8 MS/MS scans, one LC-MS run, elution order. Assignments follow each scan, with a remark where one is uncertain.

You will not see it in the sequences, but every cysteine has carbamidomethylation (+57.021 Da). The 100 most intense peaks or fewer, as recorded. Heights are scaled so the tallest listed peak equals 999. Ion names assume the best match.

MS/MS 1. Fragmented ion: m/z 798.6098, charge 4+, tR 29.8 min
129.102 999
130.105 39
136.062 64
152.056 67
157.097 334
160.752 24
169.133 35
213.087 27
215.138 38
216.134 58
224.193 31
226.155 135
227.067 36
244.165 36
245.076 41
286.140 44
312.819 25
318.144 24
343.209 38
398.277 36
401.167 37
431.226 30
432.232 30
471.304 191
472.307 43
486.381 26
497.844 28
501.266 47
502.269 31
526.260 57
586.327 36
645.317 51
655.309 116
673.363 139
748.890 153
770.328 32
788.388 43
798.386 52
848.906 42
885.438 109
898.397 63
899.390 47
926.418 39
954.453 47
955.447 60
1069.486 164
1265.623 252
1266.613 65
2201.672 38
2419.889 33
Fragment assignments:
| m/z | ion |
|---|---|
| 244.165 | y2 +PK |
| 471.304 | y4 +AR |
| 586.327 | y5 +D |
| 673.363 | y6 +S |
| 788.388 | y7 +D |
| 885.438 | y8 +P |
| 898.397 | y24+++ |
| 157.097 | b2 +GV |
| 286.140 | b3 +E |
| 401.167 | b4 +D |
| 926.418 | b9 |
| 226.155 | y2-H2O |
| 954.453 | y9-H3PO4 |
| 1069.486 | y10-H3PO4 |
| 1265.623 | y12-H3PO4 |
| 129.102 | a2 |
| 213.087 | internal DP |
| 216.134 | internal SK |
| 227.067 | internal ED-H2O |
| 245.076 | internal ED |
| 431.226 | internal SSKQ |
| 526.260 | internal PKGQD |
| 130.105 | a2 isotope |
| 472.307 | y4 isotope |
Candidates, best first:
- GVEDPKGQDEQDVSSKQPVDS[Phospho]PDSDARPK via the M+1 peak | almost certain, 98%
Bond coverage: 11 of 28

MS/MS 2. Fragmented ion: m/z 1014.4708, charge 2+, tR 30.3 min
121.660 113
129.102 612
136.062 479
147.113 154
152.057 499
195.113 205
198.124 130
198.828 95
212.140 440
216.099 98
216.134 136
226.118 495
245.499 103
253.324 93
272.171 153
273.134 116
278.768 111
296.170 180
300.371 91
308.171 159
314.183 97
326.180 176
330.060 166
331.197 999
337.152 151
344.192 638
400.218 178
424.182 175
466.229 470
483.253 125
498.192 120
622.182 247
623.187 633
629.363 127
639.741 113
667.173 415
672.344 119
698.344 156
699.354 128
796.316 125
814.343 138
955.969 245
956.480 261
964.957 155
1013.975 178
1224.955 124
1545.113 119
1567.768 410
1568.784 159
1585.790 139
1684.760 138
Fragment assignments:
| m/z | ion |
|---|---|
| 147.113 | y1 +K |
| 331.197 | y3 +PS |
| 498.192 | y4 +S[Phospho] |
| 216.134 | b2 +KS |
| 344.192 | b3 +Q |
| 129.102 | y1-H2O |
| 400.218 | y4-H3PO4 |
| 796.316 | y7-H2O |
| 198.124 | b2-H2O |
| 326.180 | b3-H2O |
| 1013.975 | precursor++ |
Candidates, best first:
- KSQPQSESIEVSQTS[Phospho]PSK via the M+1 peak | highly likely, 85%
Bond coverage: 5 of 17

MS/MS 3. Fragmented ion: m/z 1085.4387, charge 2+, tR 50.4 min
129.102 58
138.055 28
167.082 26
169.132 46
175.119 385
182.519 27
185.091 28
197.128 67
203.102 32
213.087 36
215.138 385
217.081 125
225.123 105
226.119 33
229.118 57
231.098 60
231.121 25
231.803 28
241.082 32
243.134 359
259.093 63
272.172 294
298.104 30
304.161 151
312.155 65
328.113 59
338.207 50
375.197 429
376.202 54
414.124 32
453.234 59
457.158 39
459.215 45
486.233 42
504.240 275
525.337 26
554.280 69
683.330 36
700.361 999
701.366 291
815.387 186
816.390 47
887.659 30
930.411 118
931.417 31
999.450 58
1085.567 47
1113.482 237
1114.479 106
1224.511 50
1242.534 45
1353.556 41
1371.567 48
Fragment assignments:
| m/z | ion |
|---|---|
| 175.119 | y1 +R |
| 304.161 | y2 +E |
| 375.197 | y3 +A |
| 504.240 | y4 +E |
| 700.361 | y6 +PV |
| 815.387 | y7 +D |
| 930.411 | y8 +D |
| 243.134 | b2 +EL |
| 486.233 | y4-H2O |
| 1113.482 | y10-H3PO4 |
| 1371.567 | y12-H3PO4 |
| 225.123 | b2-H2O |
| 338.207 | b3-H2O |
| 453.234 | b4-H2O |
| 554.280 | b5-H2O |
| 683.330 | b6-H2O |
| 215.138 | a2 |
| 169.132 | internal PV-CO |
| 185.091 | internal DP-CO |
| 197.128 | internal PV |
| 203.102 | internal TE-CO |
| 213.087 | internal DP |
| 217.081 | internal DT |
| 229.118 | internal LD |
| 231.098 | internal TE |
| 241.082 | internal EE-H2O |
| 259.093 | internal EE |
| 312.155 | internal DPV |
| 328.113 | internal DDP |
| 376.202 | y3 isotope |
| 701.366 | y6 isotope |
| 816.390 | y7 isotope |
| 931.417 | y8 isotope |
| 1114.479 | y10-H3PO4 isotope |
Candidates, best first:
- ELLDTEEENS[Phospho]DDPVEAER | almost certain, 99%
Bond coverage: 8 of 17

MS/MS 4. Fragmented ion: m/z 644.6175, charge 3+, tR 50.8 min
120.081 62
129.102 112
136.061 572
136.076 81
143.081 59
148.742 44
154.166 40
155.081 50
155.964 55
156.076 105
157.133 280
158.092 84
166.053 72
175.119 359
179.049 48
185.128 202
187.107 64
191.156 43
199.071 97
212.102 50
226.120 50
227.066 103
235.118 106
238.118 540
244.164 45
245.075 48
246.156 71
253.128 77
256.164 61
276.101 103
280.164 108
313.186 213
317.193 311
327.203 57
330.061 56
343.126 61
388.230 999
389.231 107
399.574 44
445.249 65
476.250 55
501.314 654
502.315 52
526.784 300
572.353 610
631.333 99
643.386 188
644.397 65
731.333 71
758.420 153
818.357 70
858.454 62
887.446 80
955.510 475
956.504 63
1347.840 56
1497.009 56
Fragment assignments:
| m/z | ion |
|---|---|
| 175.119 | y1 +R |
| 246.156 | y2 +A |
| 317.193 | y3 +A |
| 388.230 | y4 +A |
| 501.314 | y5 +L |
| 572.353 | y6 +A |
| 758.420 | y8 +DA |
| 185.128 | b2 +AL |
| 313.186 | b3 +Q |
| 476.250 | b4 +Y |
| 158.092 | y1-NH3 |
| 731.333 | b7-H3PO4 |
| 157.133 | a2 |
| 143.081 | internal AA |
| 227.066 | internal ED-H2O |
| 245.075 | internal ED |
| 256.164 | internal AAL |
| 327.203 | internal AALA |
| 136.076 | immonium Y |
| 389.231 | y4 isotope |
| 502.315 | y5 isotope |
Candidates, best first:
- ALQYGS[Phospho]ESEEDAALAAAR | about even, 60%
- ALQYGSES[Phospho]EEDAALAAAR | about even, 40%

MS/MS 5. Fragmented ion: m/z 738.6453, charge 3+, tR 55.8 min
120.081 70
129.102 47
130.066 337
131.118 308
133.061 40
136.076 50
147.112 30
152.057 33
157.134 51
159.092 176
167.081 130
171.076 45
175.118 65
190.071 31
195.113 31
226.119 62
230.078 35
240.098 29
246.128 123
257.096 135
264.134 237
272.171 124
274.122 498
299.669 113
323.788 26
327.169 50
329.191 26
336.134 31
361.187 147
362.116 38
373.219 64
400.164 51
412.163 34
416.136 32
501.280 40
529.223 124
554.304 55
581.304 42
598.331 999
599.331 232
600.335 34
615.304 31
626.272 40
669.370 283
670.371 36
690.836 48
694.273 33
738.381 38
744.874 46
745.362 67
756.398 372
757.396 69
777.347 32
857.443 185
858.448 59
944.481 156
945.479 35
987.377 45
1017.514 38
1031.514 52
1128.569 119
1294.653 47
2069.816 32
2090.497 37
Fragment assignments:
| m/z | ion |
|---|---|
| 175.118 | y1 +R |
| 272.171 | y2 +P |
| 373.219 | y3 +T |
| 501.280 | y4 +Q |
| 598.331 | y5 +P |
| 299.669 | y5++ |
| 669.370 | y6 +A |
| 756.398 | y7 +S |
| 857.443 | y8 +T |
| 944.481 | y9 +S |
| 1031.514 | y10 +S |
| 1128.569 | y11 +P |
| 274.122 | b2 +LC |
| 581.304 | y5-NH3 |
| 1294.653 | y13-H3PO4 |
| 744.874 | y15-H3PO4++ |
| 529.223 | b4-H3PO4 |
| 626.272 | b5-H3PO4 |
| 987.377 | b8-H3PO4 |
| 246.128 | a2 |
| 195.113 | internal PP |
| 226.119 | internal PQ |
| 327.169 | internal PQT |
| 159.092 | immonium W |
| 599.331 | y5 isotope |
| 600.335 | y5 2nd isotope |
| 670.371 | y6 isotope |
| 757.396 | y7 isotope |
| 858.448 | y8 isotope |
| 945.479 | y9 isotope |
Candidates, best first:
- LCWS[Phospho]PPPS[Phospho]PSSTSAPQTPR via the M+1 peak | almost certain, 99%
Bond coverage: 12 of 18

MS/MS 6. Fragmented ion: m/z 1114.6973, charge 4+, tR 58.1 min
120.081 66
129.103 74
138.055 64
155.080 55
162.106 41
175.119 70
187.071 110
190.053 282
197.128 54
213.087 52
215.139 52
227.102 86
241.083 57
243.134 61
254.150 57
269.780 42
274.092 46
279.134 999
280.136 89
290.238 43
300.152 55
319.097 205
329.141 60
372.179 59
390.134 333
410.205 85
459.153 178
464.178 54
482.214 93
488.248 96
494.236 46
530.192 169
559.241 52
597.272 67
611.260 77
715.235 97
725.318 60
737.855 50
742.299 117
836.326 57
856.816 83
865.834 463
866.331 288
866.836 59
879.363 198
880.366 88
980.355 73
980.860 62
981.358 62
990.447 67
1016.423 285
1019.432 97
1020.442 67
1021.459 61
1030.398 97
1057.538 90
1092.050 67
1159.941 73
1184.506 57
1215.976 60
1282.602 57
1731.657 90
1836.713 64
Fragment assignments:
| m/z | ion |
|---|---|
| 175.119 | y1 +R |
| 482.214 | y3 +FC |
| 611.260 | y4 +E |
| 742.299 | y5 +M |
| 879.363 | y6 +H |
| 1016.423 | y7 +H |
| 865.834 | y13++ |
| 980.355 | y16++ +GGD |
| 187.071 | b2 +EG |
| 300.152 | b3 +I |
| 856.816 | y13-H2O++ |
| 410.205 | b4-H2O |
| 597.272 | b5-NH3 |
| 725.318 | b6-H2O |
| 372.179 | internal EEI |
| 715.235 | internal PEEEDD |
| 120.081 | immonium F |
| 866.331 | y13++ isotope |
| 866.836 | y13++ 2nd isotope |
| 880.366 | y6 isotope |
| 980.860 | y16++ isotope |
| 981.358 | y16++ 2nd isotope |
Candidates, best first:
- EGIQWEAKEDNS[Phospho]EGEEILEEVGGDPEEEDDHHMEFCR via the M+2 peak | highly likely, 90%
Bond coverage: 10 of 36

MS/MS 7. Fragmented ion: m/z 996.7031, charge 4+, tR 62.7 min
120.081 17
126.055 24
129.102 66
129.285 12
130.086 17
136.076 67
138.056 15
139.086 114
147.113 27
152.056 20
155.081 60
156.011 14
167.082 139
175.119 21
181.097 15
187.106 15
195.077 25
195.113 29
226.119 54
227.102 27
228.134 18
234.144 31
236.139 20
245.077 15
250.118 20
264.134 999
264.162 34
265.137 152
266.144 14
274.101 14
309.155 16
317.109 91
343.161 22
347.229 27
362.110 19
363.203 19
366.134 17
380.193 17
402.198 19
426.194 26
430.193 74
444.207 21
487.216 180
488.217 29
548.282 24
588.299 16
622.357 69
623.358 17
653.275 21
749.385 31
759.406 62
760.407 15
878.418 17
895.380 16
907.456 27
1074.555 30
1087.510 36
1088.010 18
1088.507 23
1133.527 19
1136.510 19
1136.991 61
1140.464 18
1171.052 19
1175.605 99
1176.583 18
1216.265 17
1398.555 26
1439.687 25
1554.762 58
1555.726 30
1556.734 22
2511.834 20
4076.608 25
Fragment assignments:
| m/z | ion |
|---|---|
| 147.113 | y1 +K |
| 234.144 | y2 +S |
| 347.229 | y3 +I |
| 622.357 | y5 +FQ |
| 759.406 | y6 +H |
| 1074.555 | y9 +SDL |
| 1175.605 | y10 +T |
| 588.299 | y10++ |
| 1554.762 | y13 +DTY |
| 362.110 | b3 +S[Phospho]PP |
| 129.102 | y1-H2O |
| 130.086 | y1-NH3 |
| 167.082 | b2-H3PO4 |
| 264.134 | b3-H3PO4 |
| 895.380 | b16-H3PO4++ |
| 195.113 | internal PP |
| 227.102 | internal PE |
| 228.134 | internal NL |
| 245.077 | internal DE |
| 343.161 | internal NLD |
| 444.207 | internal EAKD |
| 653.275 | internal PPEEEA |
| 120.081 | immonium F |
| 136.076 | immonium Y |
| 265.137 | b3-H3PO4 isotope |
| 623.358 | y5 isotope |
| 760.407 | y6 isotope |
Candidates, best first:
- S[Phospho]PPPPEEEAKDEEEDQTLVNLDTYTSDLHFQISK via the M+2 peak | highly likely, 90%
Bond coverage: 9 of 33

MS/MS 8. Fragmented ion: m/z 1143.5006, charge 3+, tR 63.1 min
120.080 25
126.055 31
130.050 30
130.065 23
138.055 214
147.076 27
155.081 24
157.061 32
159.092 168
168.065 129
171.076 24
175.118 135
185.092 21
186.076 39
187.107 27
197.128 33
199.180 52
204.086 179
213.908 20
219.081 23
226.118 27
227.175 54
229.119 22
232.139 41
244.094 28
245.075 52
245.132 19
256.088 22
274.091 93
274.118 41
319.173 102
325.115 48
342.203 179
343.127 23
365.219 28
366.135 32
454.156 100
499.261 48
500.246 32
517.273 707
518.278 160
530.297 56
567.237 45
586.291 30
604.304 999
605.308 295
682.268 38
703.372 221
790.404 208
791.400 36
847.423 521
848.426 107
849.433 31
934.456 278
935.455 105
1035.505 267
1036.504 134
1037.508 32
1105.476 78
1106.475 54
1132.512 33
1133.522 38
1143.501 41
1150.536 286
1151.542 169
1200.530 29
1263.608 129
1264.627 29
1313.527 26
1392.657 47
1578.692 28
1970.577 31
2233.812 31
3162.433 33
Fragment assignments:
| m/z | ion |
|---|---|
| 175.118 | y1 +R |
| 232.139 | y2 +G |
| 319.173 | y3 +S |
| 517.273 | y5 +PT |
| 604.304 | y6 +S |
| 703.372 | y7 +V |
| 790.404 | y8 +S |
| 847.423 | y9 +G |
| 934.456 | y10 +S |
| 1035.505 | y11 +T |
| 1150.536 | y12 +D |
| 1263.608 | y13 +L |
| 1392.657 | y14 +E |
| 227.175 | b2 +LL |
| 342.203 | b3 +D |
| 499.261 | y5-H2O |
| 500.246 | y5-NH3 |
| 586.291 | y6-H2O |
| 1132.512 | y12-H2O |
| 199.180 | a2 |
| 185.092 | internal SP |
| 187.107 | internal SV |
| 229.119 | internal LD |
| 244.094 | internal QD |
| 245.075 | internal DE |
| 274.118 | internal SW |
| 159.092 | immonium W |
| 518.278 | y5 isotope |
| 605.308 | y6 isotope |
| 848.426 | y9 isotope |
| 849.433 | y9 2nd isotope |
| 935.455 | y10 isotope |
| 1036.504 | y11 isotope |
| 1037.508 | y11 2nd isotope |
| 1133.522 | y12-H2O isotope |
| 1151.542 | y12 isotope |
Candidates, best first:
- LLDM[Oxidation]SSSQQDLSSWSS[Phospho]ADELDTSGSVSPTSGR via the M+2 peak | less likely, 15%
- LLDM[Oxidation]S[Phospho]SSQQDLSSWSSADELDTSGSVSPTSGR via the M+2 peak | less likely, 15%
- LLDM[Oxidation]SS[Phospho]SQQDLSSWSSADELDTSGSVSPTSGR via the M+2 peak | less likely, 15%
- LLDM[Oxidation]SSS[Phospho]QQDLSSWSSADELDTSGSVSPTSGR via the M+2 peak | less likely, 15%

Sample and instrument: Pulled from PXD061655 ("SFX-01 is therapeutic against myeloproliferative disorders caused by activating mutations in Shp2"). The biological material was derived from Mus musculus. The study tests whether the sulforaphane complex SFX-01 inhibits hyperactive Shp2 in a Ptpn11 D61G mouse model of Noonan syndrome. For phosphoproteomics, CD11b+ myeloid bone marrow cells from wild-type or Ptpn11 D61G heterozygous mice were treated with PBS or 10 µM SFX-01 for 2 h, and their phosphopeptides were profiled. Experimental condition: material: CD11b+ myeloid bone marrow cells; genotype: Ptpn11 D61G heterozygous; time: 2 h; medium: serum-free medium; extract: TiO2-enriched phosphopeptides. Digestion: trypsin. The mass spectrometer used for acquisition was Q Exactive.